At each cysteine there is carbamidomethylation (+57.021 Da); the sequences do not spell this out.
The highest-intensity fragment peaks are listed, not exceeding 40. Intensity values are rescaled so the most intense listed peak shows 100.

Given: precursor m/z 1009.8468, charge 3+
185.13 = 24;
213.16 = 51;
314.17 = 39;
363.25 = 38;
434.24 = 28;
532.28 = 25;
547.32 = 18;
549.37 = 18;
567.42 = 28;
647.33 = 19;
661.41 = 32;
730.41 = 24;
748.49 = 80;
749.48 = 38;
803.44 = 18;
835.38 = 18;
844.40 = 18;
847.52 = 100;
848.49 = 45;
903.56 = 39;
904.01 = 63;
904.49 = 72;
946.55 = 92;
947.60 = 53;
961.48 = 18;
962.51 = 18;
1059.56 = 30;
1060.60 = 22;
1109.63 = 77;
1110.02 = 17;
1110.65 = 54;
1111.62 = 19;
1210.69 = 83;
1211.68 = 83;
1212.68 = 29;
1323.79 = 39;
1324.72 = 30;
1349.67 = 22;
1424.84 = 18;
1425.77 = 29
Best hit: VLTPGVYDDVGSTNGQTLTYVVSNLATDK 0.99
Modifications: none
Molecular formula: C132H211N33O48
Monoisotopic mass: 3026.5084 Da
Intensity explained: 65%
Bond coverage: 15 of 28
Species: Nitrosopumilus maritimus
Observed mass: 3026.519 Da
Order not shown by the fragments: V1-L2, P4-V6, Y7-V10, G11-Q16, T27-K29
Assignments:
185.13 = 24 = a(2);
213.16 = 51 = b(2);
314.17 = 39 = b(3);
363.25 = 38 = y(3);
434.24 = 28 = y(4);
532.28 = 25 = ?;
547.32 = 18 = y(5);
549.37 = 18 = b(6)-H2O;
567.42 = 28 = b(6);
647.33 = 19 = ?;
661.41 = 32 = y(6);
730.41 = 24 = b(7) or y(7)-H2O;
748.49 = 80 = y(7);
749.48 = 38 = y(7) isotope;
803.44 = 18 = ?;
835.38 = 18 = ?;
844.40 = 18 = b(17)-H2O 2+ or b(17)-NH3 2+;
847.52 = 100 = y(8);
848.49 = 45 = y(8) isotope;
903.56 = 39 = ?;
904.01 = 63 = ?;
904.49 = 72 = ?;
946.55 = 92 = y(9);
947.60 = 53 = y(9) isotope;
961.48 = 18 = ?;
962.51 = 18 = ?;
1059.56 = 30 = b(10);
1060.60 = 22 = b(10) isotope;
1109.63 = 77 = y(10);
1110.02 = 17 = ?;
1110.65 = 54 = ?;
1111.62 = 19 = ?;
1210.69 = 83 = y(11);
1211.68 = 83 = ?;
1212.68 = 29 = ?;
1323.79 = 39 = y(12);
1324.72 = 30 = y(12) isotope;
1349.67 = 22 = ?;
1424.84 = 18 = y(13);
1425.77 = 29 = ?

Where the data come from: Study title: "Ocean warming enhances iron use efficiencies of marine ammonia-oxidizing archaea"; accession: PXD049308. This one is from Nitrosopumilus maritimus SCM1. Recorded for this sample: strain: SCM1; material: whole cells; medium: trace metal clean medium with 1 mM ammonia. The proteins were cleaved with trypsin. Measured on Orbitrap Fusion. Low-resolution MS/MS; allow 0.5 m/z on fragment masses.